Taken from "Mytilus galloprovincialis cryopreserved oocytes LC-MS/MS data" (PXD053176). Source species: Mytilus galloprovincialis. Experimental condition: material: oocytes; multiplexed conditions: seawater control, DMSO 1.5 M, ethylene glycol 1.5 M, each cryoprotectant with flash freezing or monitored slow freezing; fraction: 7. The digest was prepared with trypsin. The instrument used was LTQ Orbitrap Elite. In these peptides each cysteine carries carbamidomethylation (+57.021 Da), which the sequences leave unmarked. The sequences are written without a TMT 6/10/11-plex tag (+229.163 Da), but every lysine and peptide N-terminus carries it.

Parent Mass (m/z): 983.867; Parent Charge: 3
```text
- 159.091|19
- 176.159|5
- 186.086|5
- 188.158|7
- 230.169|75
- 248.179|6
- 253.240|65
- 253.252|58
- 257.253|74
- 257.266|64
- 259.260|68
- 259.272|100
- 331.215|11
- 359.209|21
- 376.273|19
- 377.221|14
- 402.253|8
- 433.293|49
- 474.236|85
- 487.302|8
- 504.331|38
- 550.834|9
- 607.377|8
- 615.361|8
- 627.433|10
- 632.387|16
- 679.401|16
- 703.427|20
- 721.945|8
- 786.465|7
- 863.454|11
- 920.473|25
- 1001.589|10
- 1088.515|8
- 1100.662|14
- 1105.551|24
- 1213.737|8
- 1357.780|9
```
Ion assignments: y1 +K = 376.273 | y2 +G = 433.293 | y3 +A = 504.331 | y4 +Q = 632.387 | y5 +A = 703.427 | y6 +C = 863.454 | y7 +G = 920.473 | y9 +GQ = 1105.551 | b1 +E = 359.209 | b2 +N[+0.9840] = 474.236 | b5 +GKL = 1001.589 | b6 +V = 1100.662 | b6^2 = 550.834 | b7 +L = 1213.737 | b7^2 = 607.377 | b9^2 +SG = 679.401 | b11^2 +IT = 786.465 | y3-17 = 487.302 | y4-17 = 615.361 | a1 = 331.215 | int(GQ) = 186.086 | int(GKLV) = 627.433 | immonium W = 159.091 | cleaved tag = 230.169
Top candidate: EN[+0.9840]GKLVLSGITSWGQGCAQAGK - very high
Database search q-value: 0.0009